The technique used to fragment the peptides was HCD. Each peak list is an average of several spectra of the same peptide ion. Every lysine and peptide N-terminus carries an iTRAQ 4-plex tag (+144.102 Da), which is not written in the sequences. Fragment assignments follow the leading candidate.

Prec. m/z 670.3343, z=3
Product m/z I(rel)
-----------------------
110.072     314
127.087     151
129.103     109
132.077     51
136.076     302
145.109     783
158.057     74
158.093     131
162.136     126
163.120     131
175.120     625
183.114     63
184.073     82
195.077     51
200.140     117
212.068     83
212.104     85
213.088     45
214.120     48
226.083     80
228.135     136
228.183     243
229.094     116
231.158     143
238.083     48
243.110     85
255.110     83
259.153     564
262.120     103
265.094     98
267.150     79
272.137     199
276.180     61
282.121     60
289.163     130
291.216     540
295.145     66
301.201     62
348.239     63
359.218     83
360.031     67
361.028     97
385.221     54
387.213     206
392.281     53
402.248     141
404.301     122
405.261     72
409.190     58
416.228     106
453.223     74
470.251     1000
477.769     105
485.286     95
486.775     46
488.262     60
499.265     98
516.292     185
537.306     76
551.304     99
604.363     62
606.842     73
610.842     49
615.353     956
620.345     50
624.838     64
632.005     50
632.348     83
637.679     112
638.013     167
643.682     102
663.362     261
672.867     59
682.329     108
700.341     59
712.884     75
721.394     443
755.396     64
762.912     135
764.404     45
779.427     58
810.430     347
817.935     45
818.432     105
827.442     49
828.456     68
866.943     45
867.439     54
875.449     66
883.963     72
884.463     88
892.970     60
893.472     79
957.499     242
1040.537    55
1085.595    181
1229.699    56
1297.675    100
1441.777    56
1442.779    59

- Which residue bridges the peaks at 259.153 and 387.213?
  Spacing 128.060 -> glutamine (Q), residue mass 128.059.

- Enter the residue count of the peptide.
  Peptide length = 13 residues.

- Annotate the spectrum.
  470.251 -> b_3-98, 615.353 -> y_8^2, 145.109 -> tag ion, 175.120 -> y_1, 259.153 -> b_1, 721.394 -> y_10^2, 810.430 -> y_6, 663.362 -> y_5, 957.499 -> y_7, 387.213 -> b_2, 272.137 -> y_2-17, 516.292 -> y_4, 638.013 -> p-98^3+i, 231.158 -> a_1, 402.248 -> y_3, 228.135 -> int. NL, 762.912 -> y_11-98^2, 158.093 -> y_1-17, 289.163 -> y_2, 200.140 -> int. NL-28, 637.679 -> p-98^3, 682.329 -> b_5-98, 477.769 -> b_6-98^2, 262.120 -> int. FN, 551.304 -> b_7-98^2, 499.265 -> y_4-17, 485.286 -> int. PDK, 632.348 -> int. PDKF, 359.218 -> a_2, 267.150 -> int. FF-28, 712.884 -> y_10-17^2, 606.842 -> y_8-17^2, 295.145 -> int. FF, 624.838 -> b_8-98^2, 755.396 -> b_10-98^2, 672.867 -> y_9^2, 1442.779 -> y_10+i, 779.427 -> int. PDKFF, 409.190 -> int. FFN, 1229.699 -> y_8, 1441.777 -> y_10, 385.221 -> y_3-17, 213.088 -> int. PD

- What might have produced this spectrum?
  NQT[Phospho]PDKFFFNLNR [99%]

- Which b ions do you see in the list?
  b1 and b2.

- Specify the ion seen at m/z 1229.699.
  At m/z 1229.699 the ion is y_8, which denotes the last 8 residues (KFFFNLNR), charge 1+.

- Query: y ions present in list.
  y1, y2, y3, y4, y5, y6, y7, y8, y9 and y10.